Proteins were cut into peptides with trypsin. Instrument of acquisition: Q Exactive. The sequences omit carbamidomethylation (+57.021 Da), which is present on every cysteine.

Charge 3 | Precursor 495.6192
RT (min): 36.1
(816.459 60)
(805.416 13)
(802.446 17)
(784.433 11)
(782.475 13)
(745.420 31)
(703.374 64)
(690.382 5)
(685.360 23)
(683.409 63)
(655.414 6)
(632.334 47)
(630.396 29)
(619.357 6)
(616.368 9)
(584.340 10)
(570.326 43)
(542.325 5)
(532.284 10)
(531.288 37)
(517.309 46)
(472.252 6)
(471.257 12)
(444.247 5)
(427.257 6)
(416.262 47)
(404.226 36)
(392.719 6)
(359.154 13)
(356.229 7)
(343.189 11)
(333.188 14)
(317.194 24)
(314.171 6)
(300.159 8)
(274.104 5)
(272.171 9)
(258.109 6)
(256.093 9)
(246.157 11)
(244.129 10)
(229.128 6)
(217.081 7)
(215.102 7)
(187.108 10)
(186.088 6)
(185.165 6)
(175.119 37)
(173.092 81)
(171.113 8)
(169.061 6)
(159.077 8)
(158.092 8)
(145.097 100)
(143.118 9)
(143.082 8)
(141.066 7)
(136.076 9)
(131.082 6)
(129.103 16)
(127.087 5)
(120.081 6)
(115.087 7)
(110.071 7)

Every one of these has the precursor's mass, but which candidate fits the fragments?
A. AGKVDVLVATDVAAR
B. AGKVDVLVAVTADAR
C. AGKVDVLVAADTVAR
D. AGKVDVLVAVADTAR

A (AGKVDVLVATDVAAR).

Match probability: 99%
Peak assignments: 145.097 internal AT-CO, 173.092 internal AT, 703.374 y7+, 683.409 b7+, 632.334 y6+, 416.262 y4+, 570.326 b6+, 175.119 y1+, 531.288 y5+, 317.194 y3+, 685.360 y7-H2O+, 802.446 y8+, 782.475 b8+, 471.257 b5+, 784.433 y8-H2O+, 246.157 y2+, 343.189 y7-H2O++, 187.108 internal VD-CO, 143.118 internal VA-CO, 171.113 internal VA, 143.082 internal AA, 158.092 y1-NH3+, 356.229 b4+, 215.102 internal VD, 217.081 internal TD, 115.087 internal AA-CO, 427.257 b9++, 655.414 a7+, 314.171 internal VDV, 229.128 y2-NH3+, 392.719 y8-H2O++